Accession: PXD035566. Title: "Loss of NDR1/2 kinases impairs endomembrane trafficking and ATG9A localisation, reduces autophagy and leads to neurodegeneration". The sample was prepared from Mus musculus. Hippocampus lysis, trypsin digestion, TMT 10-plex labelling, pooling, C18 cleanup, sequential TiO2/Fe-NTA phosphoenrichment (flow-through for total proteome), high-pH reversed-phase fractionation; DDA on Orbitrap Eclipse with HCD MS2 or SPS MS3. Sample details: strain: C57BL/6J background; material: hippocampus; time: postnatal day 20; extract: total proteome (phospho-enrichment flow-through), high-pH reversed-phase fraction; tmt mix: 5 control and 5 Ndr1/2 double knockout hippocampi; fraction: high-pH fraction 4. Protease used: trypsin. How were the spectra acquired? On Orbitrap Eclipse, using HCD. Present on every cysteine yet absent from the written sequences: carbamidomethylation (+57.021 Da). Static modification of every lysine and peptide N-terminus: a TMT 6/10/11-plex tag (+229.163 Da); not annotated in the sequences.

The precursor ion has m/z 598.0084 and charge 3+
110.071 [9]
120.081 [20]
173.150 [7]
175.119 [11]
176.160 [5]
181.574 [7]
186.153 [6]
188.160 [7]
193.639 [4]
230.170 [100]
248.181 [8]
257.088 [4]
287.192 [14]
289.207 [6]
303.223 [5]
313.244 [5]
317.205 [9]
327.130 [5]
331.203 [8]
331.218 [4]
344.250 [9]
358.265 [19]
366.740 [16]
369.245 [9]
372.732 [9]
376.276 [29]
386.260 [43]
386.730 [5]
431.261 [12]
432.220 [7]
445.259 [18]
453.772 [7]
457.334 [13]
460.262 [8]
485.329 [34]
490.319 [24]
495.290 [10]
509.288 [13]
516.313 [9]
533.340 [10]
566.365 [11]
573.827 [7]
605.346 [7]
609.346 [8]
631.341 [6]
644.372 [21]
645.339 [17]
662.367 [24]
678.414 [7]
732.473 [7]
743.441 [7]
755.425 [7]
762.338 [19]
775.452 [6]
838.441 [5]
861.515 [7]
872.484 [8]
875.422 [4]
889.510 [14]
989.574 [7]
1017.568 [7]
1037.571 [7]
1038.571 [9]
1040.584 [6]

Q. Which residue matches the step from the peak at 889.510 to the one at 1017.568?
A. The difference is 128.058, which corresponds to glutamine (Q), residue mass 128.059.

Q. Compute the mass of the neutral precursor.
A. Using (m/z − 1.00728) × 3, the mass is 1791.003 Da.

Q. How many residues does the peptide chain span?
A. 11 residues.

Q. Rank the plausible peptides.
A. RFQVEQIGDNK
ID confidence: almost certain

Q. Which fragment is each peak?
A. y1 at 376.276; y2 at 490.319; y3 at 605.346; y4 at 662.367; y5 at 775.452; b1 2+ at 193.639; b2 at 533.340; b3 2+ at 331.203; b5 at 889.510; b5 2+ at 445.259; b6 at 1017.568; b6 2+ at 509.288; y1-H2O at 358.265; y4-NH3 at 645.339; b2-NH3 at 516.313; b3-NH3 at 644.372; b4-NH3 at 743.441; b5-NH3 at 872.484; a5 at 861.515; a6 at 989.574; imm(F) at 120.081; intact tag at 230.170

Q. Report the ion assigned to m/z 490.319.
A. m/z 490.319, ion y2, the last 2 residues (NK), charge 1+.

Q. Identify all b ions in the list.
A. b1, b2, b3, b5 and b6.

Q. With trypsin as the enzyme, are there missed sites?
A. 1 (after R1).